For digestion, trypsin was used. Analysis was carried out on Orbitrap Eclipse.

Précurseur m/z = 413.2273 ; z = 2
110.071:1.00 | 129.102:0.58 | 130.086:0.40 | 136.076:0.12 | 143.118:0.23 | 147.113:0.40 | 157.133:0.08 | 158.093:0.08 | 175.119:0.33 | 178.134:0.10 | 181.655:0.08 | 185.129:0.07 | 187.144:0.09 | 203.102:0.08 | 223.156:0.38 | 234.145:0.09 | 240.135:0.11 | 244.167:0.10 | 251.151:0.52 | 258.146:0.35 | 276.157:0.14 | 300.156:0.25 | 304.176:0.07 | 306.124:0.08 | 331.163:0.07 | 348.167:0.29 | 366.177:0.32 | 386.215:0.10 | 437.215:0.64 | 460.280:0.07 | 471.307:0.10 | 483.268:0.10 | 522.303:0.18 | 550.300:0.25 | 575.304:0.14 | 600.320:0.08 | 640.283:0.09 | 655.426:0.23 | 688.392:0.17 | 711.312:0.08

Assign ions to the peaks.
imm H 110.07; y1-H2O 129.10; y1-NH3 130.09; y1 147.11; internal AL-CO 157.13; internal AL 185.13; a2 223.16; b2 251.15; y2-H2O 258.15; y2 276.16; internal LDA 300.16; b3-H2O 348.17; b3 366.18; b4 437.22; y4 460.28; a5 522.30; b5 550.30; y5 575.30; y6 688.39

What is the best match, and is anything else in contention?
HLDALEK, 99%

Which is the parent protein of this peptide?
Probable short-chain type dehydrogenase/reductase (Rv1928c, P95286), residues 44 to 50.

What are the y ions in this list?
y1, y2, y4, y5 and y6.

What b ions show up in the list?
b2, b3, b4 and b5.

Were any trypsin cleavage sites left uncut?
No missed cleavages.